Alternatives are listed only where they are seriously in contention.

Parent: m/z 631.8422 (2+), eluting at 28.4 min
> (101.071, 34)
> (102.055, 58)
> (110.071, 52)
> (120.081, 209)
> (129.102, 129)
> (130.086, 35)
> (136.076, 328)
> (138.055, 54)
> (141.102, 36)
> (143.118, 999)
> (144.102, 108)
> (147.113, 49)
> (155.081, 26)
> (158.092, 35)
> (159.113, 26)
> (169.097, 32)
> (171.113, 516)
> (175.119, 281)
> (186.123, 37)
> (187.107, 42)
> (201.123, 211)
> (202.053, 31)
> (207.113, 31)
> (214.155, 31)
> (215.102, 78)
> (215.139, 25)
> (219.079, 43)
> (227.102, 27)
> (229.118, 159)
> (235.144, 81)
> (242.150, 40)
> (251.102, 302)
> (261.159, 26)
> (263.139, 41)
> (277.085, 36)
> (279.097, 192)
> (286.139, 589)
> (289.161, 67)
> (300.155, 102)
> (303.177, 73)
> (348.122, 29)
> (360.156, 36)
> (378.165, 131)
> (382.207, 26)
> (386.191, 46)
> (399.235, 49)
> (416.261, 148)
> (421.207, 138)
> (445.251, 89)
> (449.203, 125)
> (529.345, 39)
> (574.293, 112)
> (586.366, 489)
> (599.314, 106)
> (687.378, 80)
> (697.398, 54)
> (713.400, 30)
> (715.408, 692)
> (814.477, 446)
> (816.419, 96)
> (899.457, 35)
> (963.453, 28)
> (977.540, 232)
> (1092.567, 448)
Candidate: AVDYVEGILQR
Est. probability: 99%
PTMs: none
Backbone bonds with an ion: 9 of 10
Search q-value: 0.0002
Organism: Tepidimicrobium xylanilyticum
Neutral mass: 1261.670 Da
Annotation: 143.12 [a2]; 715.41 [y6]; 286.14 [b3]; 171.11 [b2]; 586.37 [y5]; 1092.57 [y9]; 814.48 [y7]; 136.08 [Y immonium]; 251.10 [internal DY-CO]; 175.12 [y1]; 977.54 [y8]; 201.12 [internal VE-CO]; 279.10 [internal DY]; 229.12 [internal VE]; 416.26 [y3]; 421.21 [a4]; 378.17 [internal VDY]; 449.20 [b4]; 300.16 [internal EGI]; 235.14 [internal YV-CO]; 215.10 [internal VD]; 303.18 [y2]; 102.06 [E immonium]; 697.40 [y6-H2O]; 399.24 [y3-NH3]; 187.11 [internal VD-CO]; 263.14 [internal YV]; 242.15 [internal LQ]; 529.35 [y4]; 158.09 [y1-NH3]; 101.07 [Q immonium]; 214.16 [internal LQ-CO]

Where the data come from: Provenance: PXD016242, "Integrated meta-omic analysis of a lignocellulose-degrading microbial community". Conditions of this sample: organism: SEM1b microbial consortium (Ruminiclostridium thermocellum, Coprothermobacter proteolyticus, Methanothermobacter thermautotrophicus and others); material: cells from culture; medium: spruce cellulose medium; time: 13 h. Digestion protease: trypsin. Acquisition: HCD on Q Exactive.